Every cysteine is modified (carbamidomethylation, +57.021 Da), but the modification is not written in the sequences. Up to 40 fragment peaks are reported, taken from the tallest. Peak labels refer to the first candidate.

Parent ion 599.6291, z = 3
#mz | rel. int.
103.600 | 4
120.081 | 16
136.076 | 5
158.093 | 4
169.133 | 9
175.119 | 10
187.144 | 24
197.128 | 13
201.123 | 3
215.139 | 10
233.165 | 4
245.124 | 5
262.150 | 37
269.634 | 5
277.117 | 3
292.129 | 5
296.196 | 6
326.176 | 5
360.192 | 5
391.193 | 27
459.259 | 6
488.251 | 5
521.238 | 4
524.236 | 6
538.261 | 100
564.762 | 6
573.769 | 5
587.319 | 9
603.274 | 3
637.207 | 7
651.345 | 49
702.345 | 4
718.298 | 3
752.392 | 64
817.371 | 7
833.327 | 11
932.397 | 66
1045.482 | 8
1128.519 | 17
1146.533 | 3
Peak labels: 175.119: y1 +R | 262.150: y2 +S | 391.193: y3 +E | 538.261: y4 +F | 269.634: y4^2+ | 651.345: y5 +L | 326.176: y5^2+ | 752.392: y6 +T | 197.128: b2 +VP | 296.196: b3 +V | 459.259: b4 +Y | 587.319: b5 +Q | 702.345: b6 +D | 817.371: b7 +D | 932.397: b8 +D | 1045.482: b9 +I | 1146.533: b10 +T | 158.093: y1-NH3 | 245.124: y2-NH3 | 521.238: y4-NH3 | 1128.519: b10-H2O | 169.133: a2 | 187.144: int(IT-CO) | 215.139: int(IT) | 277.117: int(FE) | 292.129: int(YQ) | 360.192: int(PVY) | 488.251: int(PVYQ) | 603.274: int(PVYQD) | 718.298: int(PVYQDD) | 120.081: immonium F | 136.076: immonium Y
Interpretation: VPVYQDDDITLFESR (0.98)
Chemical formula: C80H121N19O28
Calculated monoisotopic mass: 1795.8628 Da
Mass error: +1.5 ppm
Intensity explained: 92%
Cleavages seen: 13 of 14
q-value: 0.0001
Protein: glutathione transferase (Mp_5g04090, A0AAF6BES3)
Position in protein: 54-68
Measured neutral mass: 1795.865 Da

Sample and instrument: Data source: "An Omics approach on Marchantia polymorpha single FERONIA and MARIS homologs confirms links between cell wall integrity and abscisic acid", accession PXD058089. Sample species: Marchantia polymorpha. The protease here was trypsin. Spectra were acquired by HCD fragmentation; the instrument was Q Exactive Plus.